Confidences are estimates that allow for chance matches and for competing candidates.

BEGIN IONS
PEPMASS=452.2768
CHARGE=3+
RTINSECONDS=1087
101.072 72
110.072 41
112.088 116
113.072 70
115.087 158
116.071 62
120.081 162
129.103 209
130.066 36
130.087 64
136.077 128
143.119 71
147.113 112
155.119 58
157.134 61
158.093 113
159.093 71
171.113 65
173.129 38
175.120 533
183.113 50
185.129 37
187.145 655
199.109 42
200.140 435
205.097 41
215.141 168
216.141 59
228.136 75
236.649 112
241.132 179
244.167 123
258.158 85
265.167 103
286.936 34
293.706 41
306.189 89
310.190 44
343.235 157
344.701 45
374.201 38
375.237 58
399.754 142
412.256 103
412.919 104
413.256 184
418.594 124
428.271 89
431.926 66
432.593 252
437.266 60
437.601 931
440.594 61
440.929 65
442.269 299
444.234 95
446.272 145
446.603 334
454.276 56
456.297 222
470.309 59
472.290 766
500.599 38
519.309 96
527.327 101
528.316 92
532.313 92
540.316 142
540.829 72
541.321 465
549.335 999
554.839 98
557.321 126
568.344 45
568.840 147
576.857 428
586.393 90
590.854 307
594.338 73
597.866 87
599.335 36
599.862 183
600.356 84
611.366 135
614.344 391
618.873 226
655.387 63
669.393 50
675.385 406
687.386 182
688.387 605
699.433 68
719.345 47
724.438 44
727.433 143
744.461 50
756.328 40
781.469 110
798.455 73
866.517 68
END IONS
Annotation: 175.120 = y1+, 375.237 = y3+, 472.290 = y4+, 236.649 = y4++, 399.754 = y7++, 456.297 = y8++, 549.335 = y9++, 418.594 = y10+++, 258.158 = b2+, 444.234 = b3+, 557.321 = b4+, 614.344 = b5+, 727.433 = b6+, 442.269 = b7++, 541.321 = b9++, 590.854 = b10++, 158.093 = y1-NH3+, 454.276 = y4-H2O+, 228.136 = y4-NH3++, 611.366 = y5-NH3+, 306.189 = y5-NH3++, 781.469 = y7-NH3+, 618.873 = y10-NH3++, 241.132 = b2-NH3+, 532.313 = b9-H2O++, 699.433 = a6+, 446.272 = precursor-H2O+++, 446.603 = precursor-NH3+++, 143.119 = int LG-CO, 171.113 = int LG, 199.109 = int PT, 112.088 = immonium R-NH3, 159.093 = immonium W
Likeliest peptide: TRWLGIRPTVR 99%
Modified residues: none
Molecular formula: C61H103N21O14
Calculated mass: 1353.7993 Da
Bond coverage: 10 of 10
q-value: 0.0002
Organism: Acididesulfobacillus acetoxydans
Residues whose order the peaks leave open: none

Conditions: The sample was taken from Acididesulfobacillus acetoxydans. Proteins were subjected to digestion with trypsin. Fragment spectra were generated by HCD and measured on Orbitrap Exploris 480.